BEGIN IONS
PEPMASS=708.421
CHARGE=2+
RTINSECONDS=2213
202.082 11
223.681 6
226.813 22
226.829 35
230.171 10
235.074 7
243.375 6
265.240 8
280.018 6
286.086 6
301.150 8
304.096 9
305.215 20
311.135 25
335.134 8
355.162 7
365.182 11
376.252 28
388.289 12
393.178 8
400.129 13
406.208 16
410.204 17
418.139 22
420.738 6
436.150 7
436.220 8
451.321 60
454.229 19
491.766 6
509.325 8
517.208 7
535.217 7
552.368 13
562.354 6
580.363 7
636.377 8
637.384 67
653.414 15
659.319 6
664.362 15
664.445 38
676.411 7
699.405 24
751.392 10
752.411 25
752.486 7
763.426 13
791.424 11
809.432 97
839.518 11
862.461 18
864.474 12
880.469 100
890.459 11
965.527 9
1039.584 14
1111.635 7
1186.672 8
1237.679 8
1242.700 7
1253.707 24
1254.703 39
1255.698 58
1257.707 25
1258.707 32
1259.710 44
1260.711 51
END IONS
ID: [TMTpro]-ANSSVTTK[TMTpro]
Estimated confidence: 0.99
Modified residues: a TMTpro tag on the N-terminus and a TMTpro tag on K8
Formula: C48[13C]14H108N12[15N]4O20
Cleavages seen: 6 of 7
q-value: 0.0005
From protein: Uncharacterized protein (Bd3505, Q6MHN5)
Species: Bdellovibrio bacteriovorus
Stretches of unproven order: N2-S3
Annotation: whole tag (305.215) | b1 (376.252) | y1 (451.321) | y2 (552.368) | y3 (653.414) | b4 (664.362) | y4 (752.486) | b5 (763.426) | y5 (839.518) | b6 (864.474) | b7 (965.527)

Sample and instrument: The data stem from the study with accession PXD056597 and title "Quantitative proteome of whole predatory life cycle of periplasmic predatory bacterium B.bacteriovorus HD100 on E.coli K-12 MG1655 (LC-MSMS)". The biological source of the sample is Bdellovibrio bacteriovorus HD100. Sample conditions: strain: HD100 and K-12 MG1655; material: cell pellet; genotype: wild type; medium: Ca/HEPES buffer. The sample was digested using trypsin. Measurements were performed with Orbitrap Fusion Lumos as the instrument.